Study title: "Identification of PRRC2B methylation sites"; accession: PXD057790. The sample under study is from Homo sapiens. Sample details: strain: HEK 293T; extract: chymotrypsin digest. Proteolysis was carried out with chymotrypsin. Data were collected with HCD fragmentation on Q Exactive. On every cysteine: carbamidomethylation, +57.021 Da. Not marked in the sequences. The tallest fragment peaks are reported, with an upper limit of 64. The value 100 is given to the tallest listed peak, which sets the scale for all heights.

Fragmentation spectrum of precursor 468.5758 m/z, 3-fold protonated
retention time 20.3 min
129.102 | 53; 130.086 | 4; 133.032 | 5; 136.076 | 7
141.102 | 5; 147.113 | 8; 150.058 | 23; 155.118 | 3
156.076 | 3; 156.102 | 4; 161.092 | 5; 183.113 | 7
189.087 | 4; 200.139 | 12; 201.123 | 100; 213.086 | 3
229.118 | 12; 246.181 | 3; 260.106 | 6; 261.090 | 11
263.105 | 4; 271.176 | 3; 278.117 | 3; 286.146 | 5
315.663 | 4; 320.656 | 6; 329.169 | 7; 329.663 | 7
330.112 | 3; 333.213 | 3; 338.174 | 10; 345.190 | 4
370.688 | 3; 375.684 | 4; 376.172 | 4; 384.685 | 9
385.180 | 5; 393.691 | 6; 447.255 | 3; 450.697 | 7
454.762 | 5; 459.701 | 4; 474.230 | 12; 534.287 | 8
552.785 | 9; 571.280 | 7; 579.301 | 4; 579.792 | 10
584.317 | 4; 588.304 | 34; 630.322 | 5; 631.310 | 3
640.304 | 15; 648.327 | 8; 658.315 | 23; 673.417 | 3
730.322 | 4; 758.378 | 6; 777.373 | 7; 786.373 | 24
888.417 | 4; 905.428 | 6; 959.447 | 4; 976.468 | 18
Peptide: DLAKAQENSNSVK (prob. 99%)
Modified residues: none; Monoisotopic mass: 1402.7052 Da; Mass error: +0.2 ppm; Explained intensity: 53%; Cleavages seen: 11 of 12; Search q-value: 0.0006; Source protein: Activating signal cointegrator 1 (TRIP4, Q15650); Protein positions: 132-144; Observed mass: 1402.706 Da
Labelled peaks: y1-H2O = 129.102, y1-NH3 = 130.086, y1 = 147.113, internal AK = 200.139, a2 = 201.123, b2 = 229.118, y2 = 246.181, internal AKA = 271.176, y6-H2O²⁺ = 315.663, y3 = 333.213, y4 = 447.255, y5 = 534.287, y10²⁺ = 552.785, y11-H2O²⁺ = 579.301, y11-NH3²⁺ = 579.792, y11²⁺ = 588.304, y6-H2O = 630.322, y6-NH3 = 631.310, y6 = 648.327, y7 = 777.373, y8 = 905.428, y9-NH3 = 959.447, y9 = 976.468